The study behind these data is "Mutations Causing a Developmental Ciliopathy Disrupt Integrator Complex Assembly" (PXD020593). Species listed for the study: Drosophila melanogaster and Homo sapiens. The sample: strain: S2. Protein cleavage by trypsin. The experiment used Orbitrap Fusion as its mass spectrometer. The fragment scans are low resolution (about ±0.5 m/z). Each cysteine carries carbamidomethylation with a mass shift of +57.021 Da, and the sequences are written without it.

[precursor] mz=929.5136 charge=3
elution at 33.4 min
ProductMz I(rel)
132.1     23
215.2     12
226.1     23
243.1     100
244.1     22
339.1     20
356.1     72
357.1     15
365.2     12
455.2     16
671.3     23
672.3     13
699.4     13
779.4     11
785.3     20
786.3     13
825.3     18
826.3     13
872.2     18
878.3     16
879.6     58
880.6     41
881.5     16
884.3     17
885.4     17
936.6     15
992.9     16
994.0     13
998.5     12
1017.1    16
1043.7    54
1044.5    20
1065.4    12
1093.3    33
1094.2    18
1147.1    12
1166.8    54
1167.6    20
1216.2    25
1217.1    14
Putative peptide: NQIVFVTNLPNEYLHKDLVALFAK - probable, 90%
Modified residues: none
Calculated mass: 2785.5167 Da
Matched intensity: 57%
Bonds covered: 8 of 23
Source protein: DNA-binding protein modulo (mod, P13469)
Location: 174-197
Taxon: Drosophila melanogaster
Stretches of unproven order: N1-Q2, N8-L9, P10-L21, F22-K24
Peak labels:
215.2	a2+
226.1	b2-NH3+
243.1	b2+
339.1	b3-NH3+
356.1	b3+
357.1	b3+ 13C
365.2	y3+
455.2	b4+
785.3	b7-NH3+
786.3	b7-NH3+ 13C
879.6	y15++
992.9	y17++
1043.7	y18++
1093.3	y19++
1166.8	y20++
1216.2	y21++